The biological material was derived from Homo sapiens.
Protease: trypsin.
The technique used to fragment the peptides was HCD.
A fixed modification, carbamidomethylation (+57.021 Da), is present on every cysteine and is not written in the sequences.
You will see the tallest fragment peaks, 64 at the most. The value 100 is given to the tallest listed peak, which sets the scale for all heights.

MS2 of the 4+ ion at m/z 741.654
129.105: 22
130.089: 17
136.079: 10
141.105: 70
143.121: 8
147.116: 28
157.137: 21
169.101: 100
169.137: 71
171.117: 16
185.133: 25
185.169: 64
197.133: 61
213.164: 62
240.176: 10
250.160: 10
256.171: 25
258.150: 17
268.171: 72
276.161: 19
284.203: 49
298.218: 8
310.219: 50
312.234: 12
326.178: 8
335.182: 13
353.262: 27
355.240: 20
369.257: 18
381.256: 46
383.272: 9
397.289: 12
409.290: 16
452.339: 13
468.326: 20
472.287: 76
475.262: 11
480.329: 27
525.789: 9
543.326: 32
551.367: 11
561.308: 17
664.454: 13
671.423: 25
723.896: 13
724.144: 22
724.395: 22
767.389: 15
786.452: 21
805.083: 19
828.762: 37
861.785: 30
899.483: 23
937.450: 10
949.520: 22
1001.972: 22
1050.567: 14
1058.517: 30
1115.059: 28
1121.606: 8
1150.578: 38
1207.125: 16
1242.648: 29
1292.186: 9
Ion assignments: b4 381.256, y19(2+) 1150.578, y21(3+) 828.762, y22(3+) 861.785, y17(2+) 1058.517, y21(2+) 1242.648, y18(2+) 1115.059, y23(3+) 899.483, y16(2+) 1001.972, y25(4+) 13C2 724.395, y25(4+) 13C 724.144, y20(3+) 805.083, y20(2+) 1207.125, y19(3+) 767.389, y25(4+) 723.896, y15(2+) 937.450, immonium Y 136.079, y22(2+) 1292.186
First choice: APVLVALALIECGMKYEDAVQFIRQ[Deamidated]K
Chance of being right: 60%
Lower-ranked matches: APVLVALALIECGMKYEDAVQ[Deamidated]FIRQK [30%]
Localization is not certain.
Taxon: Homo sapiens | Measured neutral mass: 2962.587 Da